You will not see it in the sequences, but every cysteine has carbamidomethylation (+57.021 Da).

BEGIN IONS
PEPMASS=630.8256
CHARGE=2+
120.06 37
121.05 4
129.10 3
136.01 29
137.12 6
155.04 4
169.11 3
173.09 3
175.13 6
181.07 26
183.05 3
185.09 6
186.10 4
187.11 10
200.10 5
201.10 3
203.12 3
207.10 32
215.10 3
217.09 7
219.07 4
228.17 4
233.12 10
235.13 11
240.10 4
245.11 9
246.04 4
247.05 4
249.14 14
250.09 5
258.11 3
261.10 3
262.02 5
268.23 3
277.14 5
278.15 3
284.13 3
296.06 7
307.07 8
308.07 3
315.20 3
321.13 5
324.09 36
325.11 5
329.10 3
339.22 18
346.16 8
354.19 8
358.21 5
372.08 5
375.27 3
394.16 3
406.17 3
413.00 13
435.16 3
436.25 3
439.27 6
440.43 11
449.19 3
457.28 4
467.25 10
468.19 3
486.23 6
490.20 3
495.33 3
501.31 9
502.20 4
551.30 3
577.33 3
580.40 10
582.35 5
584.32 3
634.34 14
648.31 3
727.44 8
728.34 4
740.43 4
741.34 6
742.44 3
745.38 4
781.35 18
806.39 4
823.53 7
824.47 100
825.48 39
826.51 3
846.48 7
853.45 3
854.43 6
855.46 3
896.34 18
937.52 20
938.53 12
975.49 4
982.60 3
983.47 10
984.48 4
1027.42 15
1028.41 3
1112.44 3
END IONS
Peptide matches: {"YCLPFLQPGR[Label:13C(6)15N(4)]": "99%"}
Mods: a heavy SILAC label on R10
Calculated mass: 1259.6360 Da
Intensity explained: 39%
Backbone bonds with an ion: 7 of 9
Stretches of unproven order: Y1-C2, P8-G9
Assignments: 185.09 y1; 339.22 y3; 467.25 y4; 580.40 y5; 727.44 y6; 824.47 y7; 413.00 y7^2; 937.52 y8; 324.09 b2; 307.07 b2-NH3; 296.06 a2; 120.06 imm F; 468.19 y4 M+1; 728.34 y6 M+1; 825.48 y7 M+1; 938.53 y8 M+1

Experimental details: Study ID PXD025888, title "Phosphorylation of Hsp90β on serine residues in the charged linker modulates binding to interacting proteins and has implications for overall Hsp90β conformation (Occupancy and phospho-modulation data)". This sample is of Homo sapiens origin. Tandem mass spectra were obtained on Orbitrap Fusion. Fragments were measured at unit resolution, so match them within 0.5 m/z.